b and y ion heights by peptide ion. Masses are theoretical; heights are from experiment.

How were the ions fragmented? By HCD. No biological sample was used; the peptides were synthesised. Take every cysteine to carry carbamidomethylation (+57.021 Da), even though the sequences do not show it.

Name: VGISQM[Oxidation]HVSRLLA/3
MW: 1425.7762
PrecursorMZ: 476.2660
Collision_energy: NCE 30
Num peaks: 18
157.097 17 b2+
203.139 3 y2+
270.181 2 b3+
357.213 1 b4+
398.245 6 y7++
471.763 9 y8++
478.237 20 b9++
535.792 9 y9++
559.356 31 y5+
579.308 86 y10++
635.850 25 y11++
658.425 18 y6+
664.361 100 y12++
769.366 5 b7+
795.484 19 y7+
942.519 7 y8+
1070.578 2 y9+
1157.609 3 y10+

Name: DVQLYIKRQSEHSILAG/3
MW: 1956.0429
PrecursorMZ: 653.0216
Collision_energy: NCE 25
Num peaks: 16
147.076 26 y2+
215.103 15 b2+
260.160 20 y3+
343.161 15 b3+
456.245 5 b4+
508.798 2 b8++
597.336 3 y6+
613.336 3 y11++
669.878 6 y12++
749.394 12 b12++
751.410 16 y13++
792.910 43 b13++
807.952 20 y14++
849.452 100 b14++
871.981 27 y15++
905.994 60 b15++

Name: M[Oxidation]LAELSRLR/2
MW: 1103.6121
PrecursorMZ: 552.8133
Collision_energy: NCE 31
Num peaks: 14
175.119 100 y1+
261.127 42 b2+
288.203 15 y2+
322.714 22 y5++
332.164 20 b3+
422.754 13 y7++
461.206 14 b4+
479.296 11 y8++
531.336 9 y4+
644.420 14 y5+
773.463 15 y6+
817.424 7 b7+
844.500 28 y7+
930.508 12 b8+

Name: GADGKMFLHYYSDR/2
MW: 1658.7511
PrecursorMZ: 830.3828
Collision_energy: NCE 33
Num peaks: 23
129.066 13 b2+
175.119 71 y1+
244.093 13 b3+
290.146 9 y2+
377.178 13 y3+
429.209 13 b5+
540.241 43 y4+
560.250 30 b6+
616.282 15 y9++
680.329 8 y10++
703.305 72 y5+
707.318 19 b7+
708.840 36 y11++
743.327 8 b13++
766.354 39 y12++
820.402 16 b8+
840.363 100 y6+
953.448 67 y7+
957.461 8 b9+
1100.516 92 y8+
1231.556 94 y9+
1485.647 16 b13+
1531.700 16 y12+

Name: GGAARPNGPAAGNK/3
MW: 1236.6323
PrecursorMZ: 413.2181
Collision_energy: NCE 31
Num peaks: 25
115.050 36 b2+
147.113 27 y1+
186.087 18 b3+
195.111 3 y4++
257.124 3 b4+
261.156 27 y2+
279.156 45 y6++
312.664 4 b7++
318.177 48 y3+
389.214 79 y4+
413.226 27 b5+
425.220 7 b10++
460.251 73 y5+
491.265 22 y10++
510.278 10 b6+
526.783 100 y11++
557.304 24 y6+
562.302 53 y12++
590.813 7 y13++
614.326 10 y7+
624.321 33 b7+
681.343 39 b8+
728.369 7 y8+
825.421 18 y9+
977.491 7 b12+